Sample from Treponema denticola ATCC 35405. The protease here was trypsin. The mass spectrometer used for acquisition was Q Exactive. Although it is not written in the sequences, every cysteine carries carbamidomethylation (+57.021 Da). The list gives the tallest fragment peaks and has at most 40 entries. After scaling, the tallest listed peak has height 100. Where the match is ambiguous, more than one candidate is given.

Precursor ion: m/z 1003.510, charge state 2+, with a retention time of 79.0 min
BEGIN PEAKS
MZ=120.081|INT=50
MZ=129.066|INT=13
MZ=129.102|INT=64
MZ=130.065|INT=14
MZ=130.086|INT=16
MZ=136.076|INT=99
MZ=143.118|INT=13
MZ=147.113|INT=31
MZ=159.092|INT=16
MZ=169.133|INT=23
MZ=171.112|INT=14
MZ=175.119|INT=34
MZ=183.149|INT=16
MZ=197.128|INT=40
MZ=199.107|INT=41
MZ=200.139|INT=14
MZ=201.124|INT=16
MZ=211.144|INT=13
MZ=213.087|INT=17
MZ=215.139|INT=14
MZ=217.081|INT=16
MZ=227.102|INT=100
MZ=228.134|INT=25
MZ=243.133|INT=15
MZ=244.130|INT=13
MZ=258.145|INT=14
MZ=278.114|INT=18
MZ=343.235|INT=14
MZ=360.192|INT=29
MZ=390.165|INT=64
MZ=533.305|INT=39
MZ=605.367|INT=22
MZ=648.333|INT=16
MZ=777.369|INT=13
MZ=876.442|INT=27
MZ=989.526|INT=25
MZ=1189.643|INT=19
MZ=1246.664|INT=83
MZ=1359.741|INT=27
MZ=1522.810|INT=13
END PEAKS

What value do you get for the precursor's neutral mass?
Mass (neutral) 2005.005 Da, computed as (m/z − 1.00728) × 2.

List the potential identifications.
GAEPEYIGSLIVEDISTGR
Conf.: 99%

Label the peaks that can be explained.
b2 = 129.07; imm Y = 136.08; y1 = 175.12; internal IGS = 258.15; internal PEY = 390.17; y5 = 533.31; y6 = 648.33; y7 = 777.37; y8 = 876.44; y9 = 989.53; y11 = 1189.64; y12 = 1246.66; y13 = 1359.74; y14 = 1522.81

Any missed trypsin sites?
Missed sites: 0.